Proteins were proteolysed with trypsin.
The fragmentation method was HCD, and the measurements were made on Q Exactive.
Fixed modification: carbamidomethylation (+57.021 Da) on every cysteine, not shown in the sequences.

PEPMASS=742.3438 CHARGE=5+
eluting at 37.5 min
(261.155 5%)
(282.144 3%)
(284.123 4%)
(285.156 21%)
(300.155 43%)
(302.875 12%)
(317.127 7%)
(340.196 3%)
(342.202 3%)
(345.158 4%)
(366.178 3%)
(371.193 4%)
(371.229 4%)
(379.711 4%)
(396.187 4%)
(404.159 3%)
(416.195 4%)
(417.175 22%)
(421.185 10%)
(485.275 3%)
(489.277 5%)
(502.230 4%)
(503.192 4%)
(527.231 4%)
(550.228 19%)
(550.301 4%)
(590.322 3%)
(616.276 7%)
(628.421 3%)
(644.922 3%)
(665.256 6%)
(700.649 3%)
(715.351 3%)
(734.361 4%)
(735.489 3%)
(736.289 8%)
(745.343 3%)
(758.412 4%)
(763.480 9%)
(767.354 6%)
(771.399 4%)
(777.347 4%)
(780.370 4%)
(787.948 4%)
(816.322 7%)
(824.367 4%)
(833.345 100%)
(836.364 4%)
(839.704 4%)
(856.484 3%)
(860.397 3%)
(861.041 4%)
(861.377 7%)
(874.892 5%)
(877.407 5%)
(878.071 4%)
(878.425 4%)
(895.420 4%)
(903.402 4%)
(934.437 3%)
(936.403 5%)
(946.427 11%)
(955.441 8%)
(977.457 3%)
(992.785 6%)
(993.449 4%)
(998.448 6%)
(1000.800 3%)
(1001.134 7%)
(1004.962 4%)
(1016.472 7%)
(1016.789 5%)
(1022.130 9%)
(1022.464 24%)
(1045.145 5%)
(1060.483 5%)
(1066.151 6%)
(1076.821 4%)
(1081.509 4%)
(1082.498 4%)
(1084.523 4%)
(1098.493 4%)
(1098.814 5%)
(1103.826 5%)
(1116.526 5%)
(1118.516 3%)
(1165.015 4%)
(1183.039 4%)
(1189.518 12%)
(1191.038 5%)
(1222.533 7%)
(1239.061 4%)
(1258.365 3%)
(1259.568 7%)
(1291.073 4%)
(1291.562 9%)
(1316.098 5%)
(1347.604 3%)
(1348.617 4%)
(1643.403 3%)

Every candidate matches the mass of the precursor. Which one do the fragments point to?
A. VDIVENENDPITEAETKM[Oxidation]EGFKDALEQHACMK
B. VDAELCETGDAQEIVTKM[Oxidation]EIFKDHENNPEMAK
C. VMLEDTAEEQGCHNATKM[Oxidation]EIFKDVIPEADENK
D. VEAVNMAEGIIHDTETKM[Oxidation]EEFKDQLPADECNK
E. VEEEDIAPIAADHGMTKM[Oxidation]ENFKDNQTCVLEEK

D, namely VEAVNMAEGIIHDTETKM[Oxidation]EEFKDQLPADECNK. For the b and y ions, the match counts are 2 for A, 2 for B, 3 for C, 20 for D and 3 for E.

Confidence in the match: near certain
Assignments: 261.155: y2+, 282.144: b3-H2O+, 284.123: int PAD, 285.156: int AVN, 300.155: b3+, 317.127: int NMA, 345.158: int VNM, 366.178: int IHD, 371.193: int AEGI, 404.159: y3-NH3+, 416.195: int AVNM, 417.175: y7++, 421.185: y3+, 550.228: y4+, 665.256: y5+, 715.351: b7+, 736.289: y6+, 816.322: y7-NH3+, 833.345: y7+, 861.041: y21+++, 861.377: y21+++ isotope, 946.427: y8+, 955.441: y24+++, 998.448: y25+++, 1022.130: y26+++, 1022.464: y26+++ isotope, 1103.826: y28+++, 1165.015: y19++, 1189.518: y10+, 1222.533: y20++, 1291.073: y21++, 1347.604: y22++